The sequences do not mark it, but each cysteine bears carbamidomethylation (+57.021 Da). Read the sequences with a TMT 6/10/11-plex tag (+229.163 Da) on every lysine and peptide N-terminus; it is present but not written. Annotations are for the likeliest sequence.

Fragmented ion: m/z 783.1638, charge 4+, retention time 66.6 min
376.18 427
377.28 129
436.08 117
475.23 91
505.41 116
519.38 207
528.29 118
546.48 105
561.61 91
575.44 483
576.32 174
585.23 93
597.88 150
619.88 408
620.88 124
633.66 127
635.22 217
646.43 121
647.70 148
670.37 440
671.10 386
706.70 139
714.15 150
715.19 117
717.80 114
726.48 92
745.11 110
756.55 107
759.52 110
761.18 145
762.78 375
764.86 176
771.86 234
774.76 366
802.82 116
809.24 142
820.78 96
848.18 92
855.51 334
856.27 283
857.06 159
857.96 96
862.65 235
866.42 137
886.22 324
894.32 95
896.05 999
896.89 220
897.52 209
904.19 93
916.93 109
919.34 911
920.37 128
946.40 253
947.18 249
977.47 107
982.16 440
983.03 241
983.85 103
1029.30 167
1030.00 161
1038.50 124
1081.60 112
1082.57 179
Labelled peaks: y1 = 376.18 | y1+i = 377.28 | y2 = 475.23 | y3 = 546.48 | b3 = 585.23 | y13^2 = 896.05 | y14^2 or y6-NH3 = 946.40 | y15^2 = 982.16 | y16^2 = 1038.50
ID: IIEEAPATIATPAVFEHM[+15.9949]EQCAVK
Match probability: 0.99
Could also be: n/a
Chemical formula: C133[13C]8H227N31[15N]2O42S2; Theoretical neutral mass: 3128.6292 Da; Error: -1.0 ppm; Protein: Acetyl-CoA carboxylase 1 (ACACA, Q13085); Location: 387-410; Taxon: Homo sapiens

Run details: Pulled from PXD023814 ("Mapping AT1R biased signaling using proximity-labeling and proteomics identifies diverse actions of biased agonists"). The sample was taken from Homo sapiens. Recorded for this sample: material: cells (streptavidin-enriched proximity-labeled proteins); genotype: doxycycline-inducible AT1R-APEX overexpression; extract: biotin-streptavidin enrichment; method: TMT multiplexed labeling, Orbitrap. enzyme=trypsin. Fragment ions were generated by CID. MS2 resolution: low (0.5 m/z tolerance).